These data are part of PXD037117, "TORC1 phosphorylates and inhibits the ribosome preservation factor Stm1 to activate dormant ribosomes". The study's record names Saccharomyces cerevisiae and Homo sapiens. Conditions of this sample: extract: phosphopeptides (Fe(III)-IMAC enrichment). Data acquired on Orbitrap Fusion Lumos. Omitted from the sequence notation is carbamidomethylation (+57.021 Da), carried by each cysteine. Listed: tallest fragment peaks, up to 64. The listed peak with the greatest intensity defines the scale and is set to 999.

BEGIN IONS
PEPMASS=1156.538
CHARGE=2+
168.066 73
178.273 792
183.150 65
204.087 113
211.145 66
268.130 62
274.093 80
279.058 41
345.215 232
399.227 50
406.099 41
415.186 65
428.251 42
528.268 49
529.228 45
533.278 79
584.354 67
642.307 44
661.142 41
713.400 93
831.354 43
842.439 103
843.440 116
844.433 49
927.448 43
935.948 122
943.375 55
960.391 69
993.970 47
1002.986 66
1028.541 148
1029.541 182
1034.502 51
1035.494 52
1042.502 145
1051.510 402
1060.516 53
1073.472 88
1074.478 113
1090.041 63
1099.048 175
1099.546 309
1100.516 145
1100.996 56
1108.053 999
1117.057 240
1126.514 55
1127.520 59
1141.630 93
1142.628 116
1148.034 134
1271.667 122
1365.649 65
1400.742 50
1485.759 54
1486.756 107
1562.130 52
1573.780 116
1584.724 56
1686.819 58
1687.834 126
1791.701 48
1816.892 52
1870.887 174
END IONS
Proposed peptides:
1) IPSTENSSQEISVEERT(+79.97)PTK: 0.95
Modifications: phosphorylation on T17
Monoisotopic mass: 2311.0581 Da
Bond coverage: 7 of 19
Peak identities: 345.215 = y_3 | 1126.514 = y_9 | 211.145 = b_2 | 399.227 = b_4 | 528.268 = b_5 | 642.307 = b_6 | 1073.472 = b_10 | 428.251 = y_4-98 | 584.354 = y_5-98 | 713.400 = y_6-98 | 842.439 = y_7-98 | 1028.541 = y_9-98 | 1141.630 = y_10-98 | 1485.759 = y_13-98 | 1686.819 = y_15-98 | 1034.502 = b_19-98^2 | 1074.478 = b_19-18^2 | 183.150 = a_2 | 1148.034 = p-17^2 | 415.186 = internal-PSTE | 529.228 = internal-PSTEN | 1029.541 = y_9-98 iso1 | 1127.520 = y_9 iso1 | 1142.628 = y_10-98 iso1